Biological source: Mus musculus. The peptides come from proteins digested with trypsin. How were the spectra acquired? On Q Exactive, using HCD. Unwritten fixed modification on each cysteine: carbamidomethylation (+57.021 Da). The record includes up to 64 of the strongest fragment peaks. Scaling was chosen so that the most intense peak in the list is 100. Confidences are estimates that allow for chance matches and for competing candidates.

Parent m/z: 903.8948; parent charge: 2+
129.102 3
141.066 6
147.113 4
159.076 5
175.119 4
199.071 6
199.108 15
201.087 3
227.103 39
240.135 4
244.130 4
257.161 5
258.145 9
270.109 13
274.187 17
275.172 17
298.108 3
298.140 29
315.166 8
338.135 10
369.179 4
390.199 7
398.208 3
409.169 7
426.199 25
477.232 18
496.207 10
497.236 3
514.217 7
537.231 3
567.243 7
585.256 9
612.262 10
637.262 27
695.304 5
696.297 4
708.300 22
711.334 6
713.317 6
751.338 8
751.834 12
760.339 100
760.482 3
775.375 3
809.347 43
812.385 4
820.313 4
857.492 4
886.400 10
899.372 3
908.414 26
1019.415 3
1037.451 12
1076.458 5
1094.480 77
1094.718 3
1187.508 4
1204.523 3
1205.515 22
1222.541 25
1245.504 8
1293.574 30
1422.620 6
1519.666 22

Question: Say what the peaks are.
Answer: 147.113 y1 +K, 275.172 y2 +Q, 390.199 y3 +D, 477.232 y4 +S, 637.262 y5 +C, 708.300 y6 +A, 809.347 y7 +T, 908.414 y8 +V, 1037.451 y9 +E, 1094.480 y10 +G, 1222.541 y11 +Q, 1293.574 y12 +A, 1422.620 y13 +E, 1519.666 y14 +P, 760.339 y14^2, 159.076 b2 +AS, 514.217 b5 +EPE, 585.256 b6 +A, 713.317 b7 +Q, 899.372 b9 +GE, 129.102 y1-H2O, 257.161 y2-H2O, 258.145 y2-NH3, 1204.523 y11-H2O, 1205.515 y11-NH3, 751.338 y14-H2O^2, 751.834 y14-NH3^2, 141.066 b2-H2O, 270.109 b3-H2O, 496.207 b5-H2O, 567.243 b6-H2O, 695.304 b7-H2O, 199.108 internal EP-CO, 201.087 internal EA, 227.103 internal EP, 298.140 internal PEA, 426.199 internal PEAQ, 612.262 internal PEAQGE

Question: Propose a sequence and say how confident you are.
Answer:
#1 ASEPEAQGEVTACSDQK, very high, 99%

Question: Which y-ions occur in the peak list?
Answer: y1, y2, y3, y4, y5, y6, y7, y8, y9, y10, y11, y12, y13 and y14.